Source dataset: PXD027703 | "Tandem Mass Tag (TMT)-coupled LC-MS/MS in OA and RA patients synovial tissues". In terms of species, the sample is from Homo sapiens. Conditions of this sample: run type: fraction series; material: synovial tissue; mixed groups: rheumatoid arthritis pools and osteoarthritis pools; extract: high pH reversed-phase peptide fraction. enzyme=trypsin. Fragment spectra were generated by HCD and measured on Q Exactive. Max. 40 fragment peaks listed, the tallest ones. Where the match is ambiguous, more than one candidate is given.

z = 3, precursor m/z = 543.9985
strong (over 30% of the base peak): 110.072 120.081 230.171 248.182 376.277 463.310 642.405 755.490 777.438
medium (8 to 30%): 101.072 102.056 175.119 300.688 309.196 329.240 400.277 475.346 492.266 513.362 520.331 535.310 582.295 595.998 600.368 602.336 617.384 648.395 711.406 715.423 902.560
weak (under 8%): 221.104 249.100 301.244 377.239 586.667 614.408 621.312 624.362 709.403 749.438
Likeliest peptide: (tmt)-VALEIFQHSK(tmt) - confident, 99%
Modified residues: a TMT 6/10/11-plex tag on the N-terminus and a TMT 6/10/11-plex tag on K10; Elemental formula: C70[13C]8H126N16[15N]2O19; Mass error: +5.0 ppm; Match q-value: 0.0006
What each peak is: {"101.07": "immonium Q", "102.06": "immonium E", "110.07": "immonium H", "120.08": "immonium F", "230.17": "intact tag", "300.69": "y3++", "301.24": "a1", "329.24": "b1", "376.28": "y1", "400.28": "b2", "463.31": "y2", "513.36": "b3", "600.37": "y3", "614.41": "a4", "642.41": "b4", "711.41": "y4-NH3", "755.49": "b5", "902.56": "b6"}